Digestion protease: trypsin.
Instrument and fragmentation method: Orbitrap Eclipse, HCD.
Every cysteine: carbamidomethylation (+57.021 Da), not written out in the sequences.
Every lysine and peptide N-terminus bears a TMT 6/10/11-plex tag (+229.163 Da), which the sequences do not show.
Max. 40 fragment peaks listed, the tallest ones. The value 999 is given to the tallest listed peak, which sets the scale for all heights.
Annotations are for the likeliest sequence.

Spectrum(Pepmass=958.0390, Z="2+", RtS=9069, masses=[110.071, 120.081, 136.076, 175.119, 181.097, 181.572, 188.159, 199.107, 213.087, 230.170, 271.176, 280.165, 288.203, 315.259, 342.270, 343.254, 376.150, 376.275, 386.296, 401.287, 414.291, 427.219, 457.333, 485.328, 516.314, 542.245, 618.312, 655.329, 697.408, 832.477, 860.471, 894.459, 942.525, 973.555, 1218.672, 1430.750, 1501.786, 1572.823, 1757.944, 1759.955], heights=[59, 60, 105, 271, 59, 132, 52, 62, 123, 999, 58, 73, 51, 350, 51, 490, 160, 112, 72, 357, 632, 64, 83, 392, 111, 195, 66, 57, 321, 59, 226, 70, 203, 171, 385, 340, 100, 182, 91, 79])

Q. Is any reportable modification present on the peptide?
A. No reportable modification.

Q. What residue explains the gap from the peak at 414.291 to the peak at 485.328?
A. Peak-to-peak difference 71.037; matches alanine (A), residue mass 71.037.

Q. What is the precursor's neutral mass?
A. With 1.00728 as the proton mass, (m/z − 1.00728) × 2 = 1914.063 Da.

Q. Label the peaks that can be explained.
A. 175.12: y1 +R | 288.20: y2 +L | 401.29: y3 +I | 516.31: y4 +D | 942.53: y8 | 1218.67: y10 +YI | 1430.75: y12 +PD | 1501.79: y13 +A | 1572.82: y14 +A | 343.25: b1 +I | 414.29: b2 +A | 485.33: b3 +A | 697.41: b5 +PD | 860.47: b6 +Y | 973.56: b7 +I | 271.18: y2-NH3 | 315.26: a1 | 386.30: a2 | 457.33: a3 | 832.48: a6 | 181.10: int. PT-H2O | 199.11: int. PT | 213.09: int. PD | 376.15: int. PDY | 427.22: int. PTVE | 542.25: int. PTVED | 655.33: int. PTVEDI | 136.08: imm(Y) | 230.17: whole tag

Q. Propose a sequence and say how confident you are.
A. IAAPDYIPTVEDILR (near certain, 99%)

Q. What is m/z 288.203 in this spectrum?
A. The peak at m/z 288.203 is y2: the last 2 residues (LR), charge 1+.

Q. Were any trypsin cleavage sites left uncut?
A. It has none.